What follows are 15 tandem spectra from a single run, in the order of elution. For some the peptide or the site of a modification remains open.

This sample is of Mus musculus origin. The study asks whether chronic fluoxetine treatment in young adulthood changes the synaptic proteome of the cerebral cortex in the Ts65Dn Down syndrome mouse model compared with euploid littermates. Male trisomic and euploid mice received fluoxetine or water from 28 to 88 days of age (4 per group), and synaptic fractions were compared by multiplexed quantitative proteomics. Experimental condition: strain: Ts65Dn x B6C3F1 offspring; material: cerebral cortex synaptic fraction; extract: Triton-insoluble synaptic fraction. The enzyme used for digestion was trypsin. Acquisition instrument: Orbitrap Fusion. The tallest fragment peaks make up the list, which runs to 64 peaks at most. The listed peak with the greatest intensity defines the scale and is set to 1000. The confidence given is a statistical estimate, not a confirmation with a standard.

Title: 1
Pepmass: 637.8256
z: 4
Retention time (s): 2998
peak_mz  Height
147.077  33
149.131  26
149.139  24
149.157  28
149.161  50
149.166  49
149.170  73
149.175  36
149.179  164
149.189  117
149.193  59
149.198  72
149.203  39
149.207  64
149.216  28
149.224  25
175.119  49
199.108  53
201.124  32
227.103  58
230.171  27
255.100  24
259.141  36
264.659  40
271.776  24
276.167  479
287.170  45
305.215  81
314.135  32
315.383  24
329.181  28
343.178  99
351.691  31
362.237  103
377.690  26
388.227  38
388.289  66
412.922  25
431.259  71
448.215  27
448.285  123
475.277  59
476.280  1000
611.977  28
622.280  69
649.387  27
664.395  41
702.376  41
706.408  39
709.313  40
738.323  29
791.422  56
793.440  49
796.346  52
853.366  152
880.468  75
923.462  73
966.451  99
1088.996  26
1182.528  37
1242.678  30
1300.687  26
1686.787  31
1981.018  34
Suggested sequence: [+304.2071]-GNPESSGK[+304.2071]TDLGSSSSGDTR selected as M+1
ID confidence: confident
Also possible: none
Calculated monoisotopic mass: 2546.2705 Da | Precursor neutral mass: 2547.273 Da (M+1 peak)
Peaks accounted for: y1 +R (175.119), y2 +T (276.167), y4 +GD (448.215), y6 +SS (622.280), y7 +S (709.313), y8 +S (796.346), y9 +G (853.366), y10 +L (966.451), y12 +TD (1182.528), y16^2 (923.462), b1 +[+304.2071]-G (362.237), b2 +N (476.280), b4 +PE (702.376), b10^2 (791.422), y2-17 (259.141), a2 (448.285), int PE-28 (199.108), int PE (227.103), int PES (314.135), int K[+304.2071]TD (649.387), int SSGK[+304.2071] (664.395), int GK[+304.2071]TD (706.408), whole tag (305.215)

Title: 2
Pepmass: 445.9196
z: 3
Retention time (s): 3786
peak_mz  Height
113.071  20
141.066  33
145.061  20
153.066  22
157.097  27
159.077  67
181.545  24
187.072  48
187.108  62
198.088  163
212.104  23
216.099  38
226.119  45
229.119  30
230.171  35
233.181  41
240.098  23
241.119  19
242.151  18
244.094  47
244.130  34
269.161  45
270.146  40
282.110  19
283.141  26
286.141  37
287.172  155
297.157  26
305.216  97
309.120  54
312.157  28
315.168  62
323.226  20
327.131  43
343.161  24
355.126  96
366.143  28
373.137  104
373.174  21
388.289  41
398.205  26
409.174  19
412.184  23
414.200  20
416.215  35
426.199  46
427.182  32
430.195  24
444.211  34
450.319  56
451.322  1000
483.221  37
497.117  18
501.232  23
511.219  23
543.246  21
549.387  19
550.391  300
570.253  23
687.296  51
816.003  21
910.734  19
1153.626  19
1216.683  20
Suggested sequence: ASGVEGADVVK[+304.2071]
ID confidence: confident
Also possible: none
Calculated monoisotopic mass: 1334.7366 Da | Precursor neutral mass: 1334.737 Da
Peaks accounted for: y1 +K[+304.2071] (451.322), y2 +V (550.391), b2 +AS (159.077), b3 +G (216.099), b4 +V (315.168), b5 +E (444.211), b6 +G (501.232), b8 +AD (687.296), b2-18 (141.066), b3-18 (198.088), b4-18 (297.157), b5-18 (426.199), b6-18 (483.221), a4 (287.172), a5 (416.215), int SG (145.061), int GV (157.097), int EG (187.072), int SGV-18 (226.119), int VE (229.119), int GAD (244.094), int SGV (244.130), int GVE (286.141), int GVEG (343.161), int EGAD (373.137), int SGVE (373.174), whole tag (305.216)

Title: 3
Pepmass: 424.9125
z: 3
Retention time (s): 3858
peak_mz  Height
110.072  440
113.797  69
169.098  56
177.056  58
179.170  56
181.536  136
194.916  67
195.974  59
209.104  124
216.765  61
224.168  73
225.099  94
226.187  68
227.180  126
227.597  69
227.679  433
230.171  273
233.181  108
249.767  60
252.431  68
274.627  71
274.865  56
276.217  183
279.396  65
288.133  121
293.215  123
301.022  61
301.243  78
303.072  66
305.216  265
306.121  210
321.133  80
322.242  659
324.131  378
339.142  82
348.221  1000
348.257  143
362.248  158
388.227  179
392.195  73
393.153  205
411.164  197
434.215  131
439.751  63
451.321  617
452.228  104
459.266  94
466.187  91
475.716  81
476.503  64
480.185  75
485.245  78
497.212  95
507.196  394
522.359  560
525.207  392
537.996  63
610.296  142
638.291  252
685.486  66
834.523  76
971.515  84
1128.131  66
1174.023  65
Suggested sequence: DAHSNLLAK[+304.2071]
ID confidence: confident
Also possible: none
Calculated monoisotopic mass: 1271.7158 Da | Precursor neutral mass: 1271.716 Da
Peaks accounted for: y1 +K[+304.2071] (451.321), y2 +A (522.359), b3 +DAH (324.131), b4 +S (411.164), b5 +N (525.207), b6 +L (638.291), b3-18 (306.121), b4-18 (393.153), b5-18 (507.196), a5 (497.212), a6 (610.296), int HSN-18 (321.133), int HSN (339.142), int HSNL (452.228), immonium H (110.072), whole tag (305.216)

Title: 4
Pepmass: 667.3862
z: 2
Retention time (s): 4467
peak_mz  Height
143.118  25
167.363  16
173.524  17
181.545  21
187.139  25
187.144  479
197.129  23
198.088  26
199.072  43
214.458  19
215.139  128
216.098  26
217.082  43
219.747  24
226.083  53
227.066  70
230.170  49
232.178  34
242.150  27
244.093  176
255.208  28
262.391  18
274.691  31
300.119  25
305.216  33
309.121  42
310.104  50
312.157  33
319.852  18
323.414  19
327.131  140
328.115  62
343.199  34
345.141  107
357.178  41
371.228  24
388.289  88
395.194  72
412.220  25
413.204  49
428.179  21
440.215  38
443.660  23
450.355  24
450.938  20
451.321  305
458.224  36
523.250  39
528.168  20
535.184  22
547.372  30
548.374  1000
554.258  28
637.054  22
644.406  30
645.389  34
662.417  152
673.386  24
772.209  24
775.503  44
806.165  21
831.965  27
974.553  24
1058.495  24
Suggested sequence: TIQDTLNPK[+304.2071]
ID confidence: confident
Also possible: none
Calculated monoisotopic mass: 1332.7574 Da | Precursor neutral mass: 1332.758 Da
Peaks accounted for: y1 +K[+304.2071] (451.321), y2 +P (548.374), y3 +N (662.417), y4 +L (775.503), b2 +TI (215.139), b3 +Q (343.199), b4 +D (458.224), y3-18 (644.406), y3-17 (645.389), y6-17 (974.553), b2-18 (197.129), b4-18 (440.215), a2 (187.144), int DT-18 (199.072), int QD-28 (216.098), int DT (217.082), int IQ (242.150), int QD (244.093), int QDT-18 (327.131), int QDT (345.141), int IQD (357.178), whole tag (305.216)

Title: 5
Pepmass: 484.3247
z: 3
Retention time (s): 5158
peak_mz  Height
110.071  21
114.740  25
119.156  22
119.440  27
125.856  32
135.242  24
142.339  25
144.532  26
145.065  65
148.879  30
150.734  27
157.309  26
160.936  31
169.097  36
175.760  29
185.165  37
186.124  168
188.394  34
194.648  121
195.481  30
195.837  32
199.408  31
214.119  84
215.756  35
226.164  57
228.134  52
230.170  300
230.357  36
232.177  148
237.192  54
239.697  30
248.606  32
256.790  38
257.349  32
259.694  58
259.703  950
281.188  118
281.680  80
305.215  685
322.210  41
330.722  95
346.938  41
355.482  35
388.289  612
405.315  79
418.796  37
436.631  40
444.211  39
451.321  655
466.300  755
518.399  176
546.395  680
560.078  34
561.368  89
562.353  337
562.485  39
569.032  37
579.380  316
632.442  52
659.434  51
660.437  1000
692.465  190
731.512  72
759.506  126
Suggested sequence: K[+304.2071]INVLQK[+304.2071]
ID confidence: tentative
Also possible: none
Precursor neutral mass: 1449.952 Da
Peaks accounted for: y1 +K[+304.2071] (451.321), y1^2 (226.164), y2 +Q (579.380), y3 +L (692.465), b2 +K[+304.2071]I (546.395), b3 +N (660.437), b3^2 (330.722), b4 +V (759.506), y2-18 (561.368), y2-17 (562.353), y2-17^2 (281.680), b3-17^2 (322.210), a1 (405.315), a2 (518.399), a3 (632.442), a4 (731.512), int NV-28 (186.124), int NV (214.119), int IN (228.134), whole tag (305.215)

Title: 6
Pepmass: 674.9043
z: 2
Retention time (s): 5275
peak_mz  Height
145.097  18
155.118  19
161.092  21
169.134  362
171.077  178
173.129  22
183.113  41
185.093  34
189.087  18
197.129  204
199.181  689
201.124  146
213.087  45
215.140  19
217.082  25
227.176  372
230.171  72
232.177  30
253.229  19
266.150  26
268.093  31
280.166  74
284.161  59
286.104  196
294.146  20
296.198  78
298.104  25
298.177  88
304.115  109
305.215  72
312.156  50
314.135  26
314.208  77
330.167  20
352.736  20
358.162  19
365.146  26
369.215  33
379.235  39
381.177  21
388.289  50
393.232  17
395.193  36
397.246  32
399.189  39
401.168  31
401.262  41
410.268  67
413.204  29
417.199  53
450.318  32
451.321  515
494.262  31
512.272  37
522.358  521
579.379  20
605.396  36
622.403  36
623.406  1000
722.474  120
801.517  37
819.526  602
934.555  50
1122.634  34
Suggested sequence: LLSTDPVTAK[+304.2071]
ID confidence: confident
Also possible: none
Calculated monoisotopic mass: 1347.7934 Da | Precursor neutral mass: 1347.794 Da
Peaks accounted for: y1 +K[+304.2071] (451.321), y2 +A (522.358), y3 +T (623.406), y4 +V (722.474), y5 +P (819.526), y5^2 (410.268), y6 +D (934.555), y8 +ST (1122.634), b2 +LL (227.176), b3 +S (314.208), y3-18 (605.396), y5-18 (801.517), y5-18^2 (401.262), b3-18 (296.198), b4-18 (397.246), b5-18 (512.272), a2 (199.181), int ST-28 (161.092), int PV-28 (169.134), int ST-18 (171.077), int LS-28 (173.129), int LS-18 (183.113), int DP-28 (185.093), int ST (189.087), int PV (197.129), int LS (201.124), int DP (213.087), int TD (217.082), int PVT-18 (280.166), int STD-18 (286.104), int PVT (298.177), int STD (304.115), int DPV (312.156), int TDP (314.135), int PVTA (369.215), int STDP (401.168), int TDPV (413.204), int LSTD (417.199), whole tag (305.215)

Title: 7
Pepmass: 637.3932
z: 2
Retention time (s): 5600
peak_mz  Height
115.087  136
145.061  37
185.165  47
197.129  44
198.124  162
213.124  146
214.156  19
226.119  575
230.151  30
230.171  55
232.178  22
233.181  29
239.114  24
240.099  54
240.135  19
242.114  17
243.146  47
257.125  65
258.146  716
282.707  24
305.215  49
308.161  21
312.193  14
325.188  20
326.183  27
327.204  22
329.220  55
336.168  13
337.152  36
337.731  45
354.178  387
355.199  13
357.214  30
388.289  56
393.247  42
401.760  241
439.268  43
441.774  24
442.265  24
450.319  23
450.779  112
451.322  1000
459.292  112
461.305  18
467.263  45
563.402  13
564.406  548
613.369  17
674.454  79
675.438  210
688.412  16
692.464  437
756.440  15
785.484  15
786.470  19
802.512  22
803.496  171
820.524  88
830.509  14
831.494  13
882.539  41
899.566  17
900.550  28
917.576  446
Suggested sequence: SGLVPQQIK[+304.2071]
ID confidence: confident
Also possible: none
Calculated monoisotopic mass: 1272.7726 Da | Precursor neutral mass: 1272.772 Da
Peaks accounted for: y1 +K[+304.2071] (451.322), y2 +I (564.406), y3 +Q (692.464), y4 +Q (820.524), y5 +P (917.576), y5^2 (459.292), b2 +SG (145.061), b3 +L (258.146), b4 +V (357.214), y3-18 (674.454), y3-17 (675.438), y4-18 (802.512), y4-17 (803.496), y5-17 (900.550), y5-17^2 (450.779), b3-18 (240.135), a3 (230.151), a4 (329.220), int VP (197.129), int PQ-28 (198.124), int PQ (226.119), int QQ (257.125), int VPQ (325.188), int PQQ (354.178), int PQQI (467.263), whole tag (305.215)

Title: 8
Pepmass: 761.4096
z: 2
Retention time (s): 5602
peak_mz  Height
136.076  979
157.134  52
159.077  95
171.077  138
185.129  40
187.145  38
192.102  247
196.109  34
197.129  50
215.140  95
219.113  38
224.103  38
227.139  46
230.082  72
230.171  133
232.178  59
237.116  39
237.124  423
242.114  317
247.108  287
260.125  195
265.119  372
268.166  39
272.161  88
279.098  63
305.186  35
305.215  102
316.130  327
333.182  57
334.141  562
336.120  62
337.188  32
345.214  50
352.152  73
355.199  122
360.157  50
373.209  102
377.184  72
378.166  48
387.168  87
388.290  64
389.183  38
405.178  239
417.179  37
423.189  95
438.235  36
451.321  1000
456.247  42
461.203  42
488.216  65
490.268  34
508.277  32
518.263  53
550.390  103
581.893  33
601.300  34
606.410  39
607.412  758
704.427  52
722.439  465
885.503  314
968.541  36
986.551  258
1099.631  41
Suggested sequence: YTSALTYDGVK[+304.2071]
ID confidence: confident
Also possible: none
Calculated monoisotopic mass: 1520.8047 Da | Precursor neutral mass: 1520.805 Da
Peaks accounted for: y1 +K[+304.2071] (451.321), y2 +V (550.390), y3 +G (607.412), y4 +D (722.439), y5 +Y (885.503), y6 +T (986.551), y7 +L (1099.631), b2 +YT (265.119), b3 +S (352.152), b4 +A (423.189), y4-18 (704.427), y6-18 (968.541), b2-18 (247.108), b3-18 (334.141), b4-18 (405.178), b5-18 (518.263), a2 (237.124), int AL-28 (157.134), int SA (159.077), int AL (185.129), int LT-28 (187.145), int LT-18 (197.129), int LT (215.140), int TSA-18 (242.114), int TSA (260.125), int SAL (272.161), int YD (279.098), int YDG (336.120), int TSAL (373.209), immonium Y (136.076), whole tag (305.215)

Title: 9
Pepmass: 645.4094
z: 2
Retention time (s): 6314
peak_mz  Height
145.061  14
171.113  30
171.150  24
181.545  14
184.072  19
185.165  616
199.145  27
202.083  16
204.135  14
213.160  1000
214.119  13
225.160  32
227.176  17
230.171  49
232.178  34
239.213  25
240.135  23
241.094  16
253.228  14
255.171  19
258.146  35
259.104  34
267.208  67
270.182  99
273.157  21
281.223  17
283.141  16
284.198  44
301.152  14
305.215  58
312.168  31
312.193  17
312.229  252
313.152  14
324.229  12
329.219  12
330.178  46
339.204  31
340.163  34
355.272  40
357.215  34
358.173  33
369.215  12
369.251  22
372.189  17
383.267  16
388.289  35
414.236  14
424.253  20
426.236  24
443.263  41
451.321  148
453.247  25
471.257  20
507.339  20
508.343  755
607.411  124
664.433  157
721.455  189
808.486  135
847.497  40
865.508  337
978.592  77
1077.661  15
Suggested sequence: LVVLGSGGVGK[+304.2071]
ID confidence: tentative
Also possible: LVVIGSGGVGK[+304.2071] - tentative
Precursor neutral mass: 1288.804 Da
Peaks accounted for, taking the likeliest candidate: y1 +K[+304.2071] (451.321), y2 +G (508.343), y3 +V (607.411), y4 +G (664.433), y5 +G (721.455), y6 +S (808.486), y7 +G (865.508), y8 +L (978.592), y9 +V (1077.661), b2 +LV (213.160), b3 +V (312.229), y7-18 (847.497), y7-18^2 (424.253), a2 (185.165), int GS (145.061), int LG (171.113), int VV-28 (171.150), int GSG-18 (184.072), int VV (199.145), int GSG (202.083), int GGV (214.119), int LGS-18 (240.135), int LGS (258.146), int GSGG (259.104), int VLG (270.182), int SGGV (301.152), int VLGS (357.215), int VVLG (369.251), whole tag (305.215)

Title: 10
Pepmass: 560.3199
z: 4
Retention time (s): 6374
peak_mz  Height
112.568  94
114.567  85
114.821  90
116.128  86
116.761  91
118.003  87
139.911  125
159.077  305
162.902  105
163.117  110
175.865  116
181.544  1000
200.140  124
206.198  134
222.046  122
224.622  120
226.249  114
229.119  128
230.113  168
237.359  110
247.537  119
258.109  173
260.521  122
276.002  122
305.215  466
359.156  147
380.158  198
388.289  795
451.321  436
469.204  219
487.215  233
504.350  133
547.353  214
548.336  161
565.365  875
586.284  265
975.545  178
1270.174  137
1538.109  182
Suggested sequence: TGAEGAVLDEAK[+304.2071]NINK[+304.2071]
ID confidence: fairly confident
Also possible: none
Calculated monoisotopic mass: 2237.2513 Da | Precursor neutral mass: 2237.250 Da
Peaks accounted for: y1 +K[+304.2071] (451.321), y2 +N (565.365), b2 +TG (159.077), b3 +A (230.113), b4 +E (359.156), b6 +GA (487.215), b7 +V (586.284), y2-18 (547.353), y2-17 (548.336), b6-18 (469.204), int GAE (258.109), whole tag (305.215)

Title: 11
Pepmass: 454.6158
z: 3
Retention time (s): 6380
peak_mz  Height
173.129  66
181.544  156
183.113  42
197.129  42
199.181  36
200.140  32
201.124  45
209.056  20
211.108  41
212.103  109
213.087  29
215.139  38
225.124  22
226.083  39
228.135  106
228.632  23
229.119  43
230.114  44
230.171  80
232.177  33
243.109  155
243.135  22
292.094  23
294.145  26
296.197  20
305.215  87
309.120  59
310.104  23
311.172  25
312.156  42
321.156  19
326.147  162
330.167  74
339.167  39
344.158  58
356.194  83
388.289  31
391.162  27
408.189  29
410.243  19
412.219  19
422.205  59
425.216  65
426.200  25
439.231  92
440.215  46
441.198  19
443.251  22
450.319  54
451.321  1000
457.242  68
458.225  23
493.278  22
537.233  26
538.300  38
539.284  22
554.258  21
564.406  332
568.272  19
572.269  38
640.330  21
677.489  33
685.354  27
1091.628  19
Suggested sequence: INQTVEILK[+304.2071]
ID confidence: confident
Also possible: none
Calculated monoisotopic mass: 1360.8251 Da | Precursor neutral mass: 1360.826 Da
Peaks accounted for: y1 +K[+304.2071] (451.321), y2 +L (564.406), y3 +I (677.489), b2 +IN (228.135), b3 +Q (356.194), b4 +T (457.242), b6 +VE (685.354), b2-17 (211.108), b3-17 (339.167), b4-18 (439.231), b4-17 (440.215), b5-18 (538.300), b5-17 (539.284), a2 (200.140), int TV-28 (173.129), int TV-18 (183.113), int TV (201.124), int QT-18 (212.103), int EI-28 (215.139), int EI-18 (225.124), int VE (229.119), int QT (230.114), int NQ (243.109), int EI (243.135), int TVE-18 (312.156), int NQT-18 (326.147), int TVE (330.167), int NQT (344.158), int TVEI (443.251), int QTVE (458.225), whole tag (305.215)

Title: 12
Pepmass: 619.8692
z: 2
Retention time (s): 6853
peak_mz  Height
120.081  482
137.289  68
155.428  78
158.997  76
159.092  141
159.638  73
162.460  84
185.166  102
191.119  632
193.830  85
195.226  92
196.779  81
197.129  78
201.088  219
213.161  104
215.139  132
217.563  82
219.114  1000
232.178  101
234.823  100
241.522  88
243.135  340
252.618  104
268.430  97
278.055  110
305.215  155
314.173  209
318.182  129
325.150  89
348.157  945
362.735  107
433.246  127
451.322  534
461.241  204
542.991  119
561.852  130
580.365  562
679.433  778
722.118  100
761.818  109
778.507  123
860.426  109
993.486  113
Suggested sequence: FAELVVEK[+304.2071]
ID confidence: confident
Also possible: none
Calculated monoisotopic mass: 1237.7243 Da | Precursor neutral mass: 1237.724 Da
Peaks accounted for: y1 +K[+304.2071] (451.322), y2 +E (580.365), y3 +V (679.433), y4 +V (778.507), b2 +FA (219.114), b3 +E (348.157), b4 +L (461.241), a2 (191.119), a4 (433.246), int LV-28 (185.166), int AE (201.088), int LV (213.161), int EL-28 (215.139), int EL (243.135), int AEL (314.173), immonium F (120.081), whole tag (305.215)

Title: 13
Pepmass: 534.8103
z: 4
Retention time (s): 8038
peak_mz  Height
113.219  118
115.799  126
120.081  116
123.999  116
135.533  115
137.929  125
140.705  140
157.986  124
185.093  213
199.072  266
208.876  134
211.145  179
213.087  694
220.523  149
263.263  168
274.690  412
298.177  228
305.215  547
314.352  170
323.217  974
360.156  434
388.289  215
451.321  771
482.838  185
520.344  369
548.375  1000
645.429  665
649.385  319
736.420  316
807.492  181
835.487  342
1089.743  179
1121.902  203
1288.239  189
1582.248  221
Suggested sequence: SK[+304.2071]ESVPDFPLSPPK[+304.2071]
ID confidence: confident
Also possible: none
Calculated monoisotopic mass: 2135.2124 Da | Precursor neutral mass: 2135.212 Da
Peaks accounted for: y1 +K[+304.2071] (451.321), y2 +P (548.375), y2^2 (274.690), y3 +P (645.429), y3^2 (323.217), b2 +SK[+304.2071] (520.344), b3 +E (649.385), b4 +S (736.420), b5 +V (835.487), a5 (807.492), int SP (185.093), int PL (211.145), int PD (213.087), int PLS (298.177), int PDF (360.156), immonium F (120.081), whole tag (305.215)

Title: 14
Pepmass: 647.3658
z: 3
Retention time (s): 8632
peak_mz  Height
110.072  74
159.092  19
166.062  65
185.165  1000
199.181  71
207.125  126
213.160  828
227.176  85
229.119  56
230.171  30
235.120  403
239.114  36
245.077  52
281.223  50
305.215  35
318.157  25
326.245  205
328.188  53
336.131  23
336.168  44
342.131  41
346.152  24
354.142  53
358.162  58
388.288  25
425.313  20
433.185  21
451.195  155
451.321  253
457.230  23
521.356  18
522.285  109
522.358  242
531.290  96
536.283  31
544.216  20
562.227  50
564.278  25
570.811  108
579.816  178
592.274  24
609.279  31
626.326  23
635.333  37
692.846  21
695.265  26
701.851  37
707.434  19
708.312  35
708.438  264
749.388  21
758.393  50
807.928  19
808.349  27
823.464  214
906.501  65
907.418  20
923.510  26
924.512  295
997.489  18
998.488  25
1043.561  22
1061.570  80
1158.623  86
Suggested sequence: VLLVIDEPHTDWAK[+304.2071]
ID confidence: confident
Also possible: none
Calculated monoisotopic mass: 1939.0740 Da | Precursor neutral mass: 1939.076 Da
Peaks accounted for: y1 +K[+304.2071] (451.321), y2 +A (522.358), y3 +W (708.438), y4 +D (823.464), y5 +T (924.512), y6 +H (1061.570), y6^2 (531.290), y7 +P (1158.623), y7^2 (579.816), y9^2 +DE (701.851), y10^2 +I (758.393), y11^2 +V (807.928), b2 +VL (213.160), b3 +L (326.245), b4 +V (425.313), y5-18 (906.501), y6-18 (1043.561), y6-18^2 (522.285), y7-18^2 (570.811), y8-18^2 (635.333), y9-18^2 (692.846), y10-18^2 (749.388), a2 (185.165), int LL-28 (199.181), int PH-28 (207.125), int LL (227.176), int ID (229.119), int PH (235.120), int HT (239.114), int DE (245.077), int PHT-18 (318.157), int VID (328.188), int HTD-18 (336.131), int PHT (336.168), int DEP (342.131), int HTD (354.142), int IDE (358.162), int PHTD (451.195), int VIDE (457.230), int PHTDWA (708.312), immonium H (110.072), immonium W (159.092), whole tag (305.215)

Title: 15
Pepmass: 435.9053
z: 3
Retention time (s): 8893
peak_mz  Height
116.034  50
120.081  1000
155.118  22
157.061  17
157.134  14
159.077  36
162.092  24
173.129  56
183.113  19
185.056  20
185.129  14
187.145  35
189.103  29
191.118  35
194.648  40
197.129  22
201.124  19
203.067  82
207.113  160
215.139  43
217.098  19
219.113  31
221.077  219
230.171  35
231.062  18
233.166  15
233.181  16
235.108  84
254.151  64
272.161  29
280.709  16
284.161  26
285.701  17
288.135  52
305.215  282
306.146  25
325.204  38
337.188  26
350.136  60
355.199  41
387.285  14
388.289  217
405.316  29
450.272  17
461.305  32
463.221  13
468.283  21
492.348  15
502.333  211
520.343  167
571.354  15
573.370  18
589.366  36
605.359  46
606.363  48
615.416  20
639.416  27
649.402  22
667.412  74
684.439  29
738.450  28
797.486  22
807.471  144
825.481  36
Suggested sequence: K[+304.2071]SFASLFSD
ID confidence: leaning
Also possible: none
Precursor neutral mass: 1304.694 Da
Peaks accounted for: y2 +SD (221.077), b2 +K[+304.2071]S (520.343), b3 +F (667.412), b4 +A (738.450), b5 +S (825.481), y1-18 (116.034), y2-18 (203.067), y3-18 (350.136), y4-18 (463.221), b2-18 (502.333), b3-18 (649.402), b3-18^2 (325.204), b5-18 (807.471), a1 (405.316), a2 (492.348), a3 (639.416), a5 (797.486), int AS (159.077), int SL-28 (173.129), int SL-18 (183.113), int FA-28 (191.118), int SL (201.124), int SF-28 (207.113), int SF-18 (217.098), int FA (219.113), int SF (235.108), int ASL-18 (254.151), int ASL (272.161), int SFA-18 (288.135), int SFA (306.146), immonium F (120.081), whole tag (305.215)